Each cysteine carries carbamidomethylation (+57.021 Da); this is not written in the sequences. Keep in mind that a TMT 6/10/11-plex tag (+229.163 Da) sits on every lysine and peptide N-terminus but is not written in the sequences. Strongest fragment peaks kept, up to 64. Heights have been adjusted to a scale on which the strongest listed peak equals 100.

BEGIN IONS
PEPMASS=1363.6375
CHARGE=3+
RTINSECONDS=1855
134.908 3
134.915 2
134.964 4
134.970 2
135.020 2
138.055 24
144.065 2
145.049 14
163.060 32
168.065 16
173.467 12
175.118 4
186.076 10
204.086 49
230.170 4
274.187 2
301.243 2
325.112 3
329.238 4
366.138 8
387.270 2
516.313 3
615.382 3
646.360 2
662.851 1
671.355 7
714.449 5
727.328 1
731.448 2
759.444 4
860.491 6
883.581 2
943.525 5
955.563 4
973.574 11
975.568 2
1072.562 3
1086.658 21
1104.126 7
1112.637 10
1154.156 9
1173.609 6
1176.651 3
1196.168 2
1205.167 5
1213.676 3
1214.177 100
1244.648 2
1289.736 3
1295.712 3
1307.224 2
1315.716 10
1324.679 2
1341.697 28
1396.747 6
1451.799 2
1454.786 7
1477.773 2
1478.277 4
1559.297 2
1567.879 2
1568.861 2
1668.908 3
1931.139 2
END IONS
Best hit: VN(+1864.63)ITILPATENDVVEIVR
Est. probability: 0.90
Alternatives: none found
Modifications: an N-glycan of composition HexNAc2Hex9 on N2; Molecular formula: C166[13C]4H287N26[15N]O86; Calculated mass: 4087.9019 Da; Error: -2.7 ppm; Intensity explained: 66%; Bond coverage: 15 of 17; Protein: Putative FAD binding protein (CTHT_0046740, G0S9Q6); Protein positions: 87-104; Stretches of unproven order: N2-I3, N11-D12
Fragment annotation:
- Y1++, 1214.18
- oxonium HexNAc, 204.09
- y12, 1341.70
- oxonium HexNAc fragment, 138.06
- oxonium HexNAc-2H2O, 168.07
- Y0++, 1112.64
- Y2++, 1315.72
- oxonium HexNAc-H2O, 186.08
- oxonium HexHexNAc, 366.14
- y12++, 671.36
- y13, 1454.79
- Y3++, 1396.75
- y10, 1173.61
- y6, 714.45
- y8, 943.53
- Y4++ isotope, 1478.28
- intact tag, 230.17
- b1, 329.24
- y1, 175.12
- y5, 615.38
- y4, 516.31
- y9, 1072.56
- y15, 1668.91
- oxonium HexNAc fragment, 144.07
- y3, 387.27
- a1, 301.24
- y12-NH3, 1324.68
- y2, 274.19
- y14, 1567.88
- b6, 883.58
- y11, 1244.65
- Y4++, 1477.77

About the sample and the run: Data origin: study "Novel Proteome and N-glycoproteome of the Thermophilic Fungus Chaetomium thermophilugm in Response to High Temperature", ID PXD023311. This one is from Thermochaetoides thermophila. Sample details: strain: CGMCC 3.17990; material: mycelium; medium: CCM medium; time: 3 days growth; temperature: 30, 50 and 55 °C mixed in one TMT set; fraction: 18. The digestion used trypsin. Fragmentation by HCD; spectra measured on Q Exactive Plus.